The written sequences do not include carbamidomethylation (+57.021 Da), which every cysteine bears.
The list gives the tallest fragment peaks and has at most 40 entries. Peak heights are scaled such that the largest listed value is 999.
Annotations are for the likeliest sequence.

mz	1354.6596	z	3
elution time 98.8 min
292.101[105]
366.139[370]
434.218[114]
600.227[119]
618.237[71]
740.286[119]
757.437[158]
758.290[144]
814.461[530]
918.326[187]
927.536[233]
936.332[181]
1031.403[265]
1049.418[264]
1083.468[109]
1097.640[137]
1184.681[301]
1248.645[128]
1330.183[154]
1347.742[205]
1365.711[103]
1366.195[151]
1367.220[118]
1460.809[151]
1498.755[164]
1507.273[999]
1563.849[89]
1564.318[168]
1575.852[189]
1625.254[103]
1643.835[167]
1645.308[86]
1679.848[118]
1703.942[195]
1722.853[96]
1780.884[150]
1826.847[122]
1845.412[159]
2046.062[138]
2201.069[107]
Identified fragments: y3 +VCR (434.218); y6 +PLI (757.437); y7 +G (814.461); y8 +I (927.536); y10 +GL (1097.640); y11 +S (1184.681); y12 +Y (1347.742); y13 +L (1460.809); y14 +D (1575.852); y15 +K (1703.942); y22 2+ (1248.645); y23 2+ +Y (1330.183); y24 2+ +A (1365.711); y26 2+ +PW (1507.273); y28 2+ +CI (1643.835); y30 2+ +SA (1722.853); b7 (618.237); b10 +SAC (936.332); b11 +I (1049.418); y26-NH3 2+ (1498.755); b7-H2O (600.227); b9-H2O (758.290); b10-H2O (918.326); b11-H2O (1031.403)
Ranking:
1. SGAGTEDSACIPWAYYSTVDQVKDLYSGLIGPLIVCR, 0.90
Chemical formula: C180H277N45O58S2; Calculated mass: 4060.9551 Da; Bonds covered: 17 of 36; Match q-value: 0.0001; Protein match: Ceruloplasmin (CP, P00450); Location: 865-901; Organism: Homo sapiens

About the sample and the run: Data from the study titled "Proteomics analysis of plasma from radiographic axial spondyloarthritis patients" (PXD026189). The sample was sourced from Homo sapiens. Sample details: material: depleted plasma; treatment: adalimumab; clinical group: axial spondyloarthritis, non-responder. The sample was digested using trypsin. Recorded on Q Exactive HF.